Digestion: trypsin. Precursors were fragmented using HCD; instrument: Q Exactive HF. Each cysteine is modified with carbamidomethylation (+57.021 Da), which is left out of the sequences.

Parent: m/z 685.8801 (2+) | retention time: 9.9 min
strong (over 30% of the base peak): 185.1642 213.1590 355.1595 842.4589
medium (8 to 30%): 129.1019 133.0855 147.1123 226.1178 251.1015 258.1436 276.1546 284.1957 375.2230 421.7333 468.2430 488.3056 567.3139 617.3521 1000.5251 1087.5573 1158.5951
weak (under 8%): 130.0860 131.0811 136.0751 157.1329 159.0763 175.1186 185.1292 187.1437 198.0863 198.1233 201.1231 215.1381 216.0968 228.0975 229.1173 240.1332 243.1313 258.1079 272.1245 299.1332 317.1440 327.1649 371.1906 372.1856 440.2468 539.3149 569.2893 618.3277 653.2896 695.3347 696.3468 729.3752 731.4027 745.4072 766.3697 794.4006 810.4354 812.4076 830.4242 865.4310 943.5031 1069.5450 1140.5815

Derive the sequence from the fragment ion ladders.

In neutral form, the 2+ precursor at m/z 685.8801 has a mass of 1369.746 Da.

y series, C-terminal residue first, counted from water plus a proton (19.018):
y1 147.1123: +128.0945 = K
y2 276.1546: +129.0423 = E
y3 375.2230: +99.0684 = V
y4 488.3056: +113.0826 = L/I
y5 617.3521: +129.0465 = E
y6 745.4072: +128.0551 = Q
y7 842.4589: +97.0517 = P
y8 943.5031: +101.0442 = T
y9 1000.5251: +57.0220 = G
y10 1087.5573: +87.0322 = S
y11 1158.5951: +71.0378 = A
Subtracting the last y ion from MH+: 212.16 = a gap consistent with L/I + V

For the b series, read from the N-terminus and start from a proton (1.007):
b2 213.1590: +212.1517 = a gap consistent with L/I + V
b3 284.1957: +71.0367 = A

Together the steps give <gap 212.1517>ASGTPQELVEK, with each open stretch written as its mass. L is written for L/I.

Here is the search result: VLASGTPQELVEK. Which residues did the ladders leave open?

212.1517 Da is VL, whose residues add up to 212.152.
The whole peptide comes to 1369.745 Da, against 1369.746 measured.

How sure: 99%
What each peak is:
129.1019 → y1-18
130.0860 → y1-17
131.0811 → internal AS-28
147.1123 → y1
157.1329 → internal LA-28
159.0763 → internal AS
185.1292 → internal LA
185.1642 → a2
198.0863 → internal ASG-18
198.1233 → internal PQ-28
201.1231 → internal VE-28
213.1590 → b2
215.1381 → internal EL-28
216.0968 → internal ASG
226.1178 → internal PQ
229.1173 → internal VE
243.1313 → internal EL
258.1079 → internal QE
258.1436 → y2-18
276.1546 → y2
284.1957 → b3
317.1440 → internal ASGT
327.1649 → internal TPQ
355.1595 → internal PQE
371.1906 → internal QEL
375.2230 → y3
421.7333 → y7(2+)
468.2430 → internal PQEL
488.3056 → y4
567.3139 → internal PQELV
617.3521 → y5
745.4072 → y6
842.4589 → y7
865.4310 → b9-18
943.5031 → y8
1000.5251 → y9
1069.5450 → y10-18
1087.5573 → y10
1140.5815 → y11-18
1158.5951 → y11